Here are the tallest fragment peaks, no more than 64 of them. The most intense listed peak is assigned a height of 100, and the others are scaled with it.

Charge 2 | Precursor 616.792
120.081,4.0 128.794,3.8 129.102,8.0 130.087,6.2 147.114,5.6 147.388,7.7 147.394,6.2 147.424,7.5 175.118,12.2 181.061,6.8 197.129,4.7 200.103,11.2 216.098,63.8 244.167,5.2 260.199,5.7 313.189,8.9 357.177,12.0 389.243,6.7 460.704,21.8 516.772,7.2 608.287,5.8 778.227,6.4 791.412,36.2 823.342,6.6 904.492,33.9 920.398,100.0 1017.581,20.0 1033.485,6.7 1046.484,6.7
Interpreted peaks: 175.118 y1 | 200.103 b2 | 313.189 b3 | 460.704 y7²⁺ | 608.287 p-NH3²⁺ | 823.342 y6 | 920.398 y7 | 1033.485 y8
Suggested sequence: QAIPC[Carbamidomethyl]MLEDR (90%)
Modified residues: carbamidomethylation on C5
From protein: Probable ATP-dependent RNA helicase DDX52 (LOC113501635, A0A7E5WD11)
Location: 160-169
Organism: Trichoplusia ni
Neutral mass: 1231.569 Da
Order not fixed by the main ion series: Q1-A2, C5-D9

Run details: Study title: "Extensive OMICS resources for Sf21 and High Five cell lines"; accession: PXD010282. Species in the dataset: Spodoptera frugiperda and Trichoplusia ni. Sample conditions: strain: High Five; material: cells; extract: tryptic peptides, high pH reversed-phase prefractionated; method: MaxQuant Andromeda peak list, HCD FTMS. The protease here was trypsin. Where isotope peaks gave a fragment's charge, it was converted to its singly charged m/z.